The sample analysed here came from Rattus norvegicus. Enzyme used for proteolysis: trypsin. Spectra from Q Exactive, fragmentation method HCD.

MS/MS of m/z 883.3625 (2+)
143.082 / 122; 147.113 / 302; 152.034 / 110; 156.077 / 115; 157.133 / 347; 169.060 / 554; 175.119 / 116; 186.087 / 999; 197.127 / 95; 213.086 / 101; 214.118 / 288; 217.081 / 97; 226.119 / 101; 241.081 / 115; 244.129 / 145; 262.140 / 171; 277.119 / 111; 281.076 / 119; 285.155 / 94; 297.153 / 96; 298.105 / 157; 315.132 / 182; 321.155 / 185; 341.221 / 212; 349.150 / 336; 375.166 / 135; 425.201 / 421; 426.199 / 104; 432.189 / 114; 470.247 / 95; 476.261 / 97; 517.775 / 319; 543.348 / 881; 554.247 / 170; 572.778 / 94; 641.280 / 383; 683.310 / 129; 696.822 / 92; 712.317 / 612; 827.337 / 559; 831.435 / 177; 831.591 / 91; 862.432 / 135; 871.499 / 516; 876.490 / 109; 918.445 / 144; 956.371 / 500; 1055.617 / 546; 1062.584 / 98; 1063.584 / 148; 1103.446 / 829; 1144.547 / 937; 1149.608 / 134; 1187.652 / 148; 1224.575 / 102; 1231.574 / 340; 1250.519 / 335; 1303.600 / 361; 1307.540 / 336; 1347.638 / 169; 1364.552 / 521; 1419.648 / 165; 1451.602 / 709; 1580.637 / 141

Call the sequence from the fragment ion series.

Precursor at m/z 883.3625 and 2+, hence neutral mass 1764.710 Da.

Take water plus a proton (19.018) as the start and read the y series from the C-terminus:
y1 147.113: +128.095 = K
y2 262.140: +115.027 = D
y3 425.201: +163.061 = Y
y4 554.247: +129.046 = E
y5 641.280: +87.033 = S
y6 712.317: +71.037 = A
y7 827.337: +115.020 = D
y8 956.371: +129.034 = E
y9 1103.446: +147.075 = F
y10 1250.519: +147.073 = F
y11 1307.540: +57.021 = G
y12 1364.552: +57.012 = G
y13 1451.602: +87.050 = S
y14 1580.637: +129.035 = E
From the final y ion to the whole peptide (MH+): 185.08 = a gap that could be A + N, or G + Q

We read the b series from the N-terminus, starting from a proton (1.007):
b2 186.087: +185.080 = a gap that could be A + N, or G + Q
b3 315.132: +129.045 = E

Result: [185.080]ESGGFFEDASEYDK, incomplete where a mass is shown.

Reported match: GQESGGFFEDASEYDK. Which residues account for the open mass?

Gap 185.080 -> GQ (185.080)
Its calculated mass is 1764.711 Da, and the precursor gives 1764.710.

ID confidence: 99%
Explained peaks: y1 147.113 | b2-NH3 169.060 | b2 186.087 | int ES 217.081 | y2-H2O 244.129 | y2 262.140 | int FE 277.119 | b3-NH3 298.105 | b3 315.132 | int SGGF 349.150 | y3 425.201 | y4 554.247 | y5 641.280 | y6 712.317 | y7 827.337 | y8 956.371 | y9 1103.446 | y10 1250.519 | y11 1307.540 | y12 1364.552 | y13 1451.602 | y14 1580.637
Probable co-eluting peptide: AAAATETSSVFADPVISK, charge 2, m/z 882.95; its peaks: b2 143.082 | b3 214.118 | b4 285.155 | y5 543.348 | y10 1062.584 | y11 1149.608